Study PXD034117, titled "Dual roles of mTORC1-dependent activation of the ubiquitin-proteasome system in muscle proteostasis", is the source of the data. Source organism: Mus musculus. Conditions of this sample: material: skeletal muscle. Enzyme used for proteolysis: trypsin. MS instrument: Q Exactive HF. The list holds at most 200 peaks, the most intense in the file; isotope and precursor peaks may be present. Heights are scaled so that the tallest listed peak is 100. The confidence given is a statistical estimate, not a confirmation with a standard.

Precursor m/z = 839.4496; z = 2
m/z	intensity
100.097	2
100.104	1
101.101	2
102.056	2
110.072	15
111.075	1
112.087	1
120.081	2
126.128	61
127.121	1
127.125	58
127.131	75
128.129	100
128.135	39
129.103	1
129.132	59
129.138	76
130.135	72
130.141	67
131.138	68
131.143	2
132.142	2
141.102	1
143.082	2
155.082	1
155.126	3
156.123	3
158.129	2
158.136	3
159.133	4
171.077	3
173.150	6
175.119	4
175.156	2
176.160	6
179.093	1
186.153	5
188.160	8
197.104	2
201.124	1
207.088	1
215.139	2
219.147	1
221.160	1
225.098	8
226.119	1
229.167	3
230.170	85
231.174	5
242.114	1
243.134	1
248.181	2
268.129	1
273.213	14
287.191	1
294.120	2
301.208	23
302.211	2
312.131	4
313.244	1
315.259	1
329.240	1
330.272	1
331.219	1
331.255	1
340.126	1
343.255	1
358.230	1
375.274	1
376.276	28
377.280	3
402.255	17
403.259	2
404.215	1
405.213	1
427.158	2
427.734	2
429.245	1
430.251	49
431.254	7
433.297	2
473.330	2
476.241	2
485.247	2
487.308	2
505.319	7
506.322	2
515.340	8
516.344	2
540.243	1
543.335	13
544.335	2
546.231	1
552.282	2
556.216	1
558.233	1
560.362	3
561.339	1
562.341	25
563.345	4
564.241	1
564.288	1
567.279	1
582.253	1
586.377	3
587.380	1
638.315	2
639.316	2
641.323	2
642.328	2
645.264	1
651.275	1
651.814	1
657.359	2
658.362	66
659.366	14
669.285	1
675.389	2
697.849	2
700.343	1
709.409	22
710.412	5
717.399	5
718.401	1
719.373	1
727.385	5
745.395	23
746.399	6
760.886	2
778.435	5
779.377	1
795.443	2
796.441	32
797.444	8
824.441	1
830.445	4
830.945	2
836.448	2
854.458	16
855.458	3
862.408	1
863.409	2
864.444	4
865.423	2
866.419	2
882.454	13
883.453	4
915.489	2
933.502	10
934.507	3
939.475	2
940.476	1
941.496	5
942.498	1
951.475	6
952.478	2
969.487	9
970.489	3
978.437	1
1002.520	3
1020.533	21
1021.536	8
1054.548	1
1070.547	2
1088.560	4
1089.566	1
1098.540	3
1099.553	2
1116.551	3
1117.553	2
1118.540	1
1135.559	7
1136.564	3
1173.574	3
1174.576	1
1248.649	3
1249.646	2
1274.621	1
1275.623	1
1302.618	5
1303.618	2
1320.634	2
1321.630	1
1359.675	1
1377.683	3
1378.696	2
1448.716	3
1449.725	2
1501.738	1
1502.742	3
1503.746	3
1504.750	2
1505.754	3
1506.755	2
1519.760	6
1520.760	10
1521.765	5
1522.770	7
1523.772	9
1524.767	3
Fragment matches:
- 376.28: y1
- 505.32: y2
- 562.34: y3
- 709.41: y4
- 796.44: y5
- 933.50: y6
- 1020.53: y7
- 1135.56: y8
- 1248.65: y9
- 1377.68: y10
- 301.21: b1
- 430.25: b2
- 543.34: b3
- 658.36: b4
- 745.40: b5
- 882.45: b6
- 969.49: b7
- 485.25: b7(2+)
- 1116.55: b8
- 1173.57: b9
- 1302.62: b10
- 651.81: b10(2+)
- 487.31: y2-H2O
- 778.44: y5-H2O
- 915.49: y6-H2O
- 1002.52: y7-H2O
- 1118.54: y8-NH3
- 1359.68: y10-H2O
- 727.39: b5-H2O
- 864.44: b6-H2O
- 951.48: b7-H2O
- 476.24: b7-H2O(2+)
- 1098.54: b8-H2O
- 273.21: a1
- 402.26: a2
- 515.34: a3
- 717.40: a5
- 854.46: a6
- 941.50: a7
- 1088.56: a8
- 1274.62: a10
- 830.45: precursor-H2O(2+)
- 197.10: internal-SH-CO
- 207.09: internal-SH-H2O
- 215.14: internal-EI-CO
- 225.10: internal-SH
- 243.13: internal-EI
- 294.12: internal-SHS-H2O
- 312.13: internal-SHS
- 340.13: internal-DSH
- 427.16: internal-DSHS
- 102.06: immonium E
- 110.07: immonium H
- 120.08: immonium F
- 230.17: cleaved tag
- 126.13: reporter
- 127.12: reporter
- 127.13: reporter
- 127.13: reporter
- 128.13: reporter
- 128.14: reporter
- 129.13: reporter
- 129.14: reporter
- 130.14: reporter
- 130.14: reporter
- 131.14: reporter
- 131.14: reporter
- 111.08: immonium H M+1
- 132.14: reporter M+1
- 231.17: cleaved tag M+1
- 302.21: b1 M+1
- 377.28: y1 M+1
- 403.26: a2 M+1
- 431.25: b2 M+1
- 506.32: y2 M+1
- 516.34: a3 M+1
- 544.34: b3 M+1
- 563.35: y3 M+1
- 659.37: b4 M+1
- 710.41: y4 M+1
- 718.40: a5 M+1
- 746.40: b5 M+1
- 797.44: y5 M+1
- 830.95: precursor-H2O(2+) M+1
- 855.46: a6 M+1
- 883.45: b6 M+1
- 934.51: y6 M+1
- 942.50: a7 M+1
- 952.48: b7-H2O M+1
- 970.49: b7 M+1
- 1021.54: y7 M+1
- 1089.57: a8 M+1
- 1117.55: b8 M+1
- 1136.56: y8 M+1
- 1174.58: b9 M+1
- 1249.65: y9 M+1
- 1275.62: a10 M+1
- 1303.62: b10 M+1
- 1378.70: y10 M+1
What it could be:
- (+229.16)-AEIDSHSFGEK(+229.16) [99%]
PTMs: a TMT 6/10/11-plex tag on the N-terminus and a TMT 6/10/11-plex tag on K11 | Precursor mass error: +4.2 ppm | Share of listed intensity explained: 87% | Bond coverage: 10 of 10 | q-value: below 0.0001 | Organism: Mus musculus | Precursor neutral mass: 1676.885 Da | Order taken from the database: none